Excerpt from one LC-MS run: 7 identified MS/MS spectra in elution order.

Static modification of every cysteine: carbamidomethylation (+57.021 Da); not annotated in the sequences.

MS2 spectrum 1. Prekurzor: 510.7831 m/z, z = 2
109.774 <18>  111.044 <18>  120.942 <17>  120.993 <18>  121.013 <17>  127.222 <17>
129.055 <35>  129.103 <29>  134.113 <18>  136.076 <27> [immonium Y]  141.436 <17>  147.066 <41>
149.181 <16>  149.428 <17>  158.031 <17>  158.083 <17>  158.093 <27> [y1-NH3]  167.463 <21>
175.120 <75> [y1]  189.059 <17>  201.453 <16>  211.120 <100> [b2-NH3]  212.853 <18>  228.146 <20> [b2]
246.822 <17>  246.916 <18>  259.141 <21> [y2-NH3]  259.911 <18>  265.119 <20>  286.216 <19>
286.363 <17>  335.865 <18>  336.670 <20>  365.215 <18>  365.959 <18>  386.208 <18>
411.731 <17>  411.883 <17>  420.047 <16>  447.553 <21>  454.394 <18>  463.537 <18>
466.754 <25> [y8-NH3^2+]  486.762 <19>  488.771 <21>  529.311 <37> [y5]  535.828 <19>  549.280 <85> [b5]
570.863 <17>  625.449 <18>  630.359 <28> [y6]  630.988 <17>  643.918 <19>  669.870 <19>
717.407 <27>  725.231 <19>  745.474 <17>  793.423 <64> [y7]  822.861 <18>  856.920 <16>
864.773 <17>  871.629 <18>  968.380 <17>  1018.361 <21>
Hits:
1) ARYTGPVTR: 0.99
Mods: none; Error: +0.4 ppm; Intensity explained: 34%; Bond coverage: 5 of 8; Source protein: Small ribosomal subunit protein uS4 (rpsD, A0QKU6); Neutral mass: 1019.552 Da

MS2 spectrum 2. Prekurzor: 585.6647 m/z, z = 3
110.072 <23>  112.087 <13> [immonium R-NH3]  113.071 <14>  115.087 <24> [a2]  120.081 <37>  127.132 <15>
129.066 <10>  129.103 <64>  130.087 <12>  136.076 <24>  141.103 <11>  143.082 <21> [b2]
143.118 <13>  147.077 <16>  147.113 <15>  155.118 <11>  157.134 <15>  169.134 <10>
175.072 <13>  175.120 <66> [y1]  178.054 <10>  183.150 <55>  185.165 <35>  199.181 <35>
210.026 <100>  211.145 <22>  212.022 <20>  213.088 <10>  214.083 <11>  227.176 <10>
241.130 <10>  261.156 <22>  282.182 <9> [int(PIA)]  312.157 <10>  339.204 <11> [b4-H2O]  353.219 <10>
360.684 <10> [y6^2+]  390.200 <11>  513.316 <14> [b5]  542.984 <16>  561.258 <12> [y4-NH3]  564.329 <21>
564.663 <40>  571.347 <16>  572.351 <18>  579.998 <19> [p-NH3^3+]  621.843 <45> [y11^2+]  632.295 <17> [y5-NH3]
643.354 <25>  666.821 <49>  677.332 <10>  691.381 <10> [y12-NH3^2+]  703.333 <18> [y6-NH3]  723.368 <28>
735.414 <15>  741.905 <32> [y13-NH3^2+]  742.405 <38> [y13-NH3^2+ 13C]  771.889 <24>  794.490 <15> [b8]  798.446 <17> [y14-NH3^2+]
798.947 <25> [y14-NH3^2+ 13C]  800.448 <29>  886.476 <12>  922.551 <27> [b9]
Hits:
1) AAITRPIAQLAASCRR: 0.90
Mods: only the fixed ones; Error: -0.6 ppm; Intensity explained: 31%; Bond coverage: 6 of 15; Neutral mass: 1753.972 Da

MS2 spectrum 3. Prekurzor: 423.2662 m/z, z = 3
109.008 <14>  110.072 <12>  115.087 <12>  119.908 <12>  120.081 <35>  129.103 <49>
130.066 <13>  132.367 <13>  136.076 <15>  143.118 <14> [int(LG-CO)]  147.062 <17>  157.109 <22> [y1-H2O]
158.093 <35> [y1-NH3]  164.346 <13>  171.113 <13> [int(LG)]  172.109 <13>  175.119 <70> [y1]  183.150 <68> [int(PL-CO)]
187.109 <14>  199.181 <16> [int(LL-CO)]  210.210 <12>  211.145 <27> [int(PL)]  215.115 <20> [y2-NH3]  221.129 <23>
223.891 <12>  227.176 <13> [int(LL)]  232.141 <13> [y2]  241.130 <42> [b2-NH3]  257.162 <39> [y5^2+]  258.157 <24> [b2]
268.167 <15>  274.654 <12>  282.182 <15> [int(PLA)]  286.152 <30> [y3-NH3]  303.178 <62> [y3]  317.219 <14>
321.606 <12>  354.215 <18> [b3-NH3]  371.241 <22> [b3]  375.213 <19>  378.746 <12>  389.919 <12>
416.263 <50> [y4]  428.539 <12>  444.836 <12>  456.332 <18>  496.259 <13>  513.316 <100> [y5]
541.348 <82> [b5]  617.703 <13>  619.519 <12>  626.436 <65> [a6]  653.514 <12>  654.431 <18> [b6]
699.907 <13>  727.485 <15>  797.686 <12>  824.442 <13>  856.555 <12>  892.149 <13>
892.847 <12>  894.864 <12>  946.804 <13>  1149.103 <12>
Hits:
1) TRLLGITPLAGR: 0.99
Mods: none; Error: -0.3 ppm; Intensity explained: 60%; Bond coverage: 9 of 11; Source protein: 2'-hydroxybiphenyl-2-sulfinate desulfinase (MAV_3808, A0A0H3A3M7); Neutral mass: 1266.777 Da

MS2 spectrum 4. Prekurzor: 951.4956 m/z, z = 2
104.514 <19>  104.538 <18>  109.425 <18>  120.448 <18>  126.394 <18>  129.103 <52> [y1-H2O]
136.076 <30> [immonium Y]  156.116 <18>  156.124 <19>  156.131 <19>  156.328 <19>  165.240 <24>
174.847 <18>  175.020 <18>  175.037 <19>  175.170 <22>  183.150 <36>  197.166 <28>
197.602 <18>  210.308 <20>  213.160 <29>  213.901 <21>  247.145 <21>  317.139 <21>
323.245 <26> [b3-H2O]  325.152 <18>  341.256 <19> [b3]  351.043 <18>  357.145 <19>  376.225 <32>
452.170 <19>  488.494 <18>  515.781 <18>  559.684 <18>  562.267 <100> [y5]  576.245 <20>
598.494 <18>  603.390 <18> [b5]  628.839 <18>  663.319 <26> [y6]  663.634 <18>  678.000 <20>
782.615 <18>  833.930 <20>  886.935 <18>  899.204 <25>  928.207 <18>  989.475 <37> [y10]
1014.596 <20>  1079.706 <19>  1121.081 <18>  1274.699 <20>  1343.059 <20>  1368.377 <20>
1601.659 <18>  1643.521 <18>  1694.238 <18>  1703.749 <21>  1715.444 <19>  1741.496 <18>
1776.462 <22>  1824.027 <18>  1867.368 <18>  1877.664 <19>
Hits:
1) KVIVYFYPAASTPGCTK: 0.90
Mods: only the fixed ones; Error: +0.5 ppm; Intensity explained: 22%; Bond coverage: 5 of 16; Neutral mass: 1900.977 Da

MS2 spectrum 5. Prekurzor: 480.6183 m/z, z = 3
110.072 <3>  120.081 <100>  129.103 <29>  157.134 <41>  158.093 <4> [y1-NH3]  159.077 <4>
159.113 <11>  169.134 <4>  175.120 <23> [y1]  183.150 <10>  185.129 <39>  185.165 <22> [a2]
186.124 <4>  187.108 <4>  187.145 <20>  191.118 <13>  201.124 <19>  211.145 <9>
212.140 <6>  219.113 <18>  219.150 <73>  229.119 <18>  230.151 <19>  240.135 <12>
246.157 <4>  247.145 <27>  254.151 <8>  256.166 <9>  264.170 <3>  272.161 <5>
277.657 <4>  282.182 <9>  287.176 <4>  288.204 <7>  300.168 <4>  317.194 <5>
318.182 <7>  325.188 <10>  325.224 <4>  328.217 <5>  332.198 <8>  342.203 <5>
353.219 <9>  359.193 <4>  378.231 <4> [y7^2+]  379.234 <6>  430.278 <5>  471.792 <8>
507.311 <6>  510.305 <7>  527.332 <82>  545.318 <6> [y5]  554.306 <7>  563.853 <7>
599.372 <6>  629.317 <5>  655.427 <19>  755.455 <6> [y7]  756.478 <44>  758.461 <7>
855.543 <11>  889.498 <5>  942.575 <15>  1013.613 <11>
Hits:
1) VIDLIMPIGKGQR: 0.90
Mods: none; Error: +0.0 ppm; Intensity explained: 7%; Bond coverage: 3 of 12; Neutral mass: 1438.833 Da

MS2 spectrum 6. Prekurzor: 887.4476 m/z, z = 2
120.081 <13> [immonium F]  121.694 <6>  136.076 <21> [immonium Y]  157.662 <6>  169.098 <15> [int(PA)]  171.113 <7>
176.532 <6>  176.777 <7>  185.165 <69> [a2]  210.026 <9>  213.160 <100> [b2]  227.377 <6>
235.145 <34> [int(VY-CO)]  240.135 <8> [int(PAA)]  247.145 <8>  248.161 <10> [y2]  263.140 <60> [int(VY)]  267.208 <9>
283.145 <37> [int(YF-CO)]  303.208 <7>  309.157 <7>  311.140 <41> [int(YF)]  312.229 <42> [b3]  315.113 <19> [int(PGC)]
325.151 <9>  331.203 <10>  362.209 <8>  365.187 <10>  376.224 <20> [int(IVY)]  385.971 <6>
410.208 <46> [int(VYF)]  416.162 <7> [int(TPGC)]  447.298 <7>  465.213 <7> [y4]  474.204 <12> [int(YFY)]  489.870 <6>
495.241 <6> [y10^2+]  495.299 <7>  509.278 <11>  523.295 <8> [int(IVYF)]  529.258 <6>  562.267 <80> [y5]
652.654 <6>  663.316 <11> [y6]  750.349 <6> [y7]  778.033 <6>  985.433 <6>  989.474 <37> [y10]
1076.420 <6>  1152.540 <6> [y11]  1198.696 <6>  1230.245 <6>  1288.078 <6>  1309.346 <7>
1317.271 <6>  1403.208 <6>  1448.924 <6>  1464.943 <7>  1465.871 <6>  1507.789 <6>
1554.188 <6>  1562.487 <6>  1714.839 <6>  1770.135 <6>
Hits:
1) VIVYFYPAASTPGCTK: 0.99
Mods: only the fixed ones; Error: -0.1 ppm; Intensity explained: 73%; Bond coverage: 9 of 15; Neutral mass: 1772.881 Da

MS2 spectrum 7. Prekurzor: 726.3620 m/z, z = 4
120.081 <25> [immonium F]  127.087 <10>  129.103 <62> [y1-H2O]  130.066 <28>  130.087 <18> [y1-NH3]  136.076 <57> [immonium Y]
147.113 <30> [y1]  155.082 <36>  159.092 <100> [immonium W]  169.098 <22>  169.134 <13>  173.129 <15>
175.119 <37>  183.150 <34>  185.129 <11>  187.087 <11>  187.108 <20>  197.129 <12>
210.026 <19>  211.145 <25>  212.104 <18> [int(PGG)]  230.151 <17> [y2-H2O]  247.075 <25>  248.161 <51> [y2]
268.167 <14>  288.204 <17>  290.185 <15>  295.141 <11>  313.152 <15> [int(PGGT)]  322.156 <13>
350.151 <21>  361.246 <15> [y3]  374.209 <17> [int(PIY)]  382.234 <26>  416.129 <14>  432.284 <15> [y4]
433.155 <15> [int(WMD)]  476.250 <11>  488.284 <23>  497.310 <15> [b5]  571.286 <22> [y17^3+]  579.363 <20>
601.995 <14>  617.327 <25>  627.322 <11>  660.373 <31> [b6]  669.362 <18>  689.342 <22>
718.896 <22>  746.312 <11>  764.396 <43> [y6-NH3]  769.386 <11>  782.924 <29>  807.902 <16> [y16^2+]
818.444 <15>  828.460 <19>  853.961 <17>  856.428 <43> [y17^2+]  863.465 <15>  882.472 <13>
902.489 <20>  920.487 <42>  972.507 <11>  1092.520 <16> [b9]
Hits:
1) KSAPIYWMDVPGGTGGFGDKGYWAITK: 0.90
Mods: none; Error: +1.0 ppm; Intensity explained: 44%; Bond coverage: 9 of 26; Source protein: Putative cytochrome P450 124 (MAV_0616, A0A0H2ZTQ2); Neutral mass: 2901.419 Da

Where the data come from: The sample derives from Mycobacterium avium 104. Recorded for this sample: strain: 104 (cyan fluorescent protein plasmid); material: cells (cell pellet lysate); medium: 7H9 with albumin dextrose catalase, glycerol, Tween80, kanamycin; time: mid-log phase. Digestion was done with trypsin. The mass spectrometer was Orbitrap Fusion.